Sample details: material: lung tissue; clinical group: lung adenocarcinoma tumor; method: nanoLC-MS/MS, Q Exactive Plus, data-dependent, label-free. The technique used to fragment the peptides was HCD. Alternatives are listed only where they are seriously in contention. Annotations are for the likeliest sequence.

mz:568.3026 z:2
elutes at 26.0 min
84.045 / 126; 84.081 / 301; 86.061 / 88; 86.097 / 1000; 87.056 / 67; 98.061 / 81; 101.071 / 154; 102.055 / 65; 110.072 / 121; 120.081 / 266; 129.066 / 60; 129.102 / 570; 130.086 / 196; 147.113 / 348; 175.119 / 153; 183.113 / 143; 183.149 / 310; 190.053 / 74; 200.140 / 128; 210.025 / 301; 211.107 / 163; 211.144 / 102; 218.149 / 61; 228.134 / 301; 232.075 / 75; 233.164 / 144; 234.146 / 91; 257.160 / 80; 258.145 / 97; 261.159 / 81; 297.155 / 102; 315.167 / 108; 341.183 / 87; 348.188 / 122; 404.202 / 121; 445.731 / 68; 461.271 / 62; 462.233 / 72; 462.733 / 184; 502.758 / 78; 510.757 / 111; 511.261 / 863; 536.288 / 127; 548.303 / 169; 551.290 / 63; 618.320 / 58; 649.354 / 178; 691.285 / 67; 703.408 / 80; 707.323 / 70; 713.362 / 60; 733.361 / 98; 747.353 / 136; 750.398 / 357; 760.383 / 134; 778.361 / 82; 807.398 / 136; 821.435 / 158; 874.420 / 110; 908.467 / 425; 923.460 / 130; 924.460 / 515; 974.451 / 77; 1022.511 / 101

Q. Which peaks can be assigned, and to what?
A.
immonium K-NH3: 84.081
immonium L/I: 86.097
immonium N: 87.056
y(1)-H2O: 129.102
y(1)-NH3: 130.086
y(1): 147.113
a(2): 200.140
b(2)-NH3: 211.107
b(2): 228.134
y(2): 234.146
b(3)-H2O: 297.155
b(3): 315.167
y(3): 348.188
y(9)-H2O^2: 445.731
y(4): 461.271
y(10)-H2O^2: 502.758
y(5): 548.303
y(6): 649.354
y(7): 750.398
y(8): 821.435
y(9): 908.467
y(10): 1022.511

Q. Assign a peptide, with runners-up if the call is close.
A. {"LNSATTSLNSK": "almost certain, 99%"}